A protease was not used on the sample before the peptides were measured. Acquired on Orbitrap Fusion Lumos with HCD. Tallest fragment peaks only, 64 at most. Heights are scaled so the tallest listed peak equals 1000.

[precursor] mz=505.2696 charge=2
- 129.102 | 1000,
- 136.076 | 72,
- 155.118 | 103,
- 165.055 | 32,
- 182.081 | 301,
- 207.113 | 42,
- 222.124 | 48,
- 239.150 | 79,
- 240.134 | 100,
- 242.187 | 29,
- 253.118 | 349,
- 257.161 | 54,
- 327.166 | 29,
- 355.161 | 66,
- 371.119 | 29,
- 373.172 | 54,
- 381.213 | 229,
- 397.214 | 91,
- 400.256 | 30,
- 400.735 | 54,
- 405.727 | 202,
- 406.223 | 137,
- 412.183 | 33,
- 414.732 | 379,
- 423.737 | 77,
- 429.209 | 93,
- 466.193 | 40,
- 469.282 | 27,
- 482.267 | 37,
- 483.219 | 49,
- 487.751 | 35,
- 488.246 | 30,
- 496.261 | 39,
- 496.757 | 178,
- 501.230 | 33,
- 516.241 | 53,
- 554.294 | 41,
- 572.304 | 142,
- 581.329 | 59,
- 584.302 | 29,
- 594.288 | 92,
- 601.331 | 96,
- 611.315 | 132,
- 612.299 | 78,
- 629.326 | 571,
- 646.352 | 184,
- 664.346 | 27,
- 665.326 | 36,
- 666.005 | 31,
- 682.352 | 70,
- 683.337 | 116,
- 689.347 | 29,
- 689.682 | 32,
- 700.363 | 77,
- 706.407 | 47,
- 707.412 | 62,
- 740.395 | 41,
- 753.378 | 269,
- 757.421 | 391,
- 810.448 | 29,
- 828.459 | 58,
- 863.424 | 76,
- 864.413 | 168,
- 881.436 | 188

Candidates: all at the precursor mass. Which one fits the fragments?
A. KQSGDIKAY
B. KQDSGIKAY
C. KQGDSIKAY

Answer: C
The number of matched b and y ions is 11 for A, 11 for B and 13 for C.

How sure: 99%
Peak labels: 629.326 b6 | 757.421 b7 | 414.732 b8(2+) | 253.118 y2 | 182.081 y1 | 753.378 y7 | 381.213 y3 | 405.727 b8-H2O(2+) | 881.436 y8 | 496.757 precursor-NH3(2+) | 864.413 y8-NH3 | 406.223 b8-NH3(2+) | 611.315 b6-H2O | 240.134 b2-NH3 | 601.331 a6 | 429.209 b4 | 239.150 b2-H2O | 612.299 b6-NH3 | 863.424 y8-H2O | 136.076 immonium Y | 581.329 y5 | 828.459 b8 | 373.172 internal GDSI | 257.161 b2 | 516.241 b5 | 740.395 b7-NH3 | 496.261 precursor-H2O(2+) | 412.183 b4-NH3 | 400.256 internal SIKA | 488.246 a5 | 810.448 b8-H2O | 242.187 internal IK